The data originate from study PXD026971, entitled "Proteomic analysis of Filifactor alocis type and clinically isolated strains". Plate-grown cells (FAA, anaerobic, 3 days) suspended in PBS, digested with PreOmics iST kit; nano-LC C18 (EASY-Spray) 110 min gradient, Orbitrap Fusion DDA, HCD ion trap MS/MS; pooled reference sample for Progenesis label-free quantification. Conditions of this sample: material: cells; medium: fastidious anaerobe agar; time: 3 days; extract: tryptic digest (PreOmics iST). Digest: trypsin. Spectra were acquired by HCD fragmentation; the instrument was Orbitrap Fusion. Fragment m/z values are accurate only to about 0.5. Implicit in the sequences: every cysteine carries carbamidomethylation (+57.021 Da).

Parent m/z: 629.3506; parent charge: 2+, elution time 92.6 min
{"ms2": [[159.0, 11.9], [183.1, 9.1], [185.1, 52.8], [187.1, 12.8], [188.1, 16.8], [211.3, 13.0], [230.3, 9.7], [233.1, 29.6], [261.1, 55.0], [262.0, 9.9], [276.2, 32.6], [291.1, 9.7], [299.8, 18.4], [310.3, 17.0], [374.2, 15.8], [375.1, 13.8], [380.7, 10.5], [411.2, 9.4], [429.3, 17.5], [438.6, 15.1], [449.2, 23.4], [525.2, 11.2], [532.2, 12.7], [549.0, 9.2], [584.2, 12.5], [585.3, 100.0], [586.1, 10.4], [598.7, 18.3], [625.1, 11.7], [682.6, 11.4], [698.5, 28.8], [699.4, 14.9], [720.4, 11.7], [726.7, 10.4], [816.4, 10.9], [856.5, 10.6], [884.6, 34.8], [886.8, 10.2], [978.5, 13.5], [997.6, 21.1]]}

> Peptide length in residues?
10 residues in total.

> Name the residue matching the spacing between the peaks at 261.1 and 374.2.
The match is leucine or isoleucine (L/I): gap 113.1, residue mass 113.1.

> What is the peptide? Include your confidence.
MELWIPIVKE - 0.99

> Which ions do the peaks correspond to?
y5 at 585.3; b2 at 261.1; y7 at 884.6; y2 at 276.2; a2 at 233.1; y6 at 698.5; y8 at 997.6; b3 at 374.2; y6 M+1 at 699.4; a4 at 532.2; imm W at 159.0; y5 M+1 at 586.1

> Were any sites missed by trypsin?
The peptide has 1, after K9.

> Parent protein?
Transcriptional regulator, effector binding domain protein (HMPREF0389_00537, D6GSH9), residues 271 to 280.

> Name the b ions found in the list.
b2 and b3.

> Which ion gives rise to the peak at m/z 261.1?
The ion b2 accounts for m/z 261.1: the first 2 residues (ME), charge 1+.